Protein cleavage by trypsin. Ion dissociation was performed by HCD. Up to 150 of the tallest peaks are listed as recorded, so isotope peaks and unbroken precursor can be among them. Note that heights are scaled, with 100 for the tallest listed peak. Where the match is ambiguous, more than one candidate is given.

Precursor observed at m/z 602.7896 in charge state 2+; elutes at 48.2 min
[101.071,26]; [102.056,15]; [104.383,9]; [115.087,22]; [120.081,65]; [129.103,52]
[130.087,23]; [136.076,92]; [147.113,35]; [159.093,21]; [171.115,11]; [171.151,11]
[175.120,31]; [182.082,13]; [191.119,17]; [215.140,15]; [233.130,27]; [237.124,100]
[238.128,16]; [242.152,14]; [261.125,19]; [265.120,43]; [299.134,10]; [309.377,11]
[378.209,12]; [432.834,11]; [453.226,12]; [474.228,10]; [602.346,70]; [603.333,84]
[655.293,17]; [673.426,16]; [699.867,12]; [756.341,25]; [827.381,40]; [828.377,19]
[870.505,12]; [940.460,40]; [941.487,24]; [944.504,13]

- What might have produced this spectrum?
  TYLATSDMFR [near certain]

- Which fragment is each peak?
  imm(F) (120.08), imm(Y) (136.08), y1 (175.12), a2 (237.12), a2 M+1 (238.13), b2 (265.12), b3 (378.21), y3 (453.23), y5 (655.29), y6 (756.34), y7 (827.38), y7 M+1 (828.38), y8 (940.46)

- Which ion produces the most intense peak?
  Assignment for m/z 237.124: a2, i.e. the first 2 residues (TY), charge 1+, minus CO.

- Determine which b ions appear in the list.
  b2 and b3.

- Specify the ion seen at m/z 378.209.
  m/z 378.209, ion b3, the first 3 residues (TYL), charge 1+.

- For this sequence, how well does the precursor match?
  Error +4.3 ppm vs. calculated m/z 602.7870.